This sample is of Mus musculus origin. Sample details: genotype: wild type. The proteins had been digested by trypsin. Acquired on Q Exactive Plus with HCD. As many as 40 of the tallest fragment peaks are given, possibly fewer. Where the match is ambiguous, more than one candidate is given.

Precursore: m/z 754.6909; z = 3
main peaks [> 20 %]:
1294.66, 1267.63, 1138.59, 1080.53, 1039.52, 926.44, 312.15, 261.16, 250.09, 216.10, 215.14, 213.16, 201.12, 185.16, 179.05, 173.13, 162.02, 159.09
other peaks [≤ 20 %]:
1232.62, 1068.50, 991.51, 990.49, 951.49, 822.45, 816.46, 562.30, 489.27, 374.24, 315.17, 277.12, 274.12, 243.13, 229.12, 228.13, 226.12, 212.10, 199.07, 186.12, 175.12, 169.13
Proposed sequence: FEALAAHDALVELSGAMNTAAC[Carbamidomethyl]
Estimated probability: 90%
Modifications: carbamidomethylation on C22 | Elemental formula: C96H152N26O33S2 | Calculated mass: 2261.0457 Da | Error: +2.3 ppm | Matched intensity: 34% | Protein match: Fumarate hydratase, mitochondrial (Fh, P97807) | Species: Mus musculus | Cleavage: one end was not made by the enzyme | Order taken from the database: F1-E2, A3-A9, L13-A20
Fragment matches: 179.05 y1 +C[Carbamidomethyl], 250.09 y2 +A, 277.12 b2 +FE, 926.44 b9, 1039.52 b10 +L, 1138.59 b11 +V, 1267.63 b12 +E, 216.10 SGA internal